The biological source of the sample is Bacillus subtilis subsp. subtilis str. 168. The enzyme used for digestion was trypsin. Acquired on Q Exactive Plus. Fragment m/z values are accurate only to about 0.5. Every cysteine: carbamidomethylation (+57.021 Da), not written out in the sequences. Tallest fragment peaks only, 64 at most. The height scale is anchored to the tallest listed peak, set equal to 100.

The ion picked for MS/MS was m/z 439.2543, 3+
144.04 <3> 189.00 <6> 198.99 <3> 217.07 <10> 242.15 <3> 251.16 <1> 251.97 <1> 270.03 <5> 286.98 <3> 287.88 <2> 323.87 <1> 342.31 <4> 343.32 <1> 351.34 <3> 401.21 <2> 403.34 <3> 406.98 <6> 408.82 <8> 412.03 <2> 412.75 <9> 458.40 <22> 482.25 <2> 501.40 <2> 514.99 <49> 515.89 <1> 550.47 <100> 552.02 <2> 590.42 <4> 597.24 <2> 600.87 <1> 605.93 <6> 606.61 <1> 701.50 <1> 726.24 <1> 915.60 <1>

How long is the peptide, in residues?
The peptide has 12 residues.

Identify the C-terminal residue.
Lysine, K.

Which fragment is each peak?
{"y4": 501.40, "y5²⁺ +A": 286.98, "y6 +E": 701.50, "y6²⁺": 351.34, "y7²⁺ +D": 408.82, "y8 +V": 915.60, "y8²⁺": 458.40, "y9²⁺ +L": 514.99, "y10²⁺ +A": 550.47, "b2 +DT": 217.07, "b4 +AL": 401.21, "y6-H2O²⁺": 342.31, "b2-H2O": 198.99, "b3-H2O": 270.03, "a2": 189.00}

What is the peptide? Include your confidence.
DTALVDEALLKK, 99%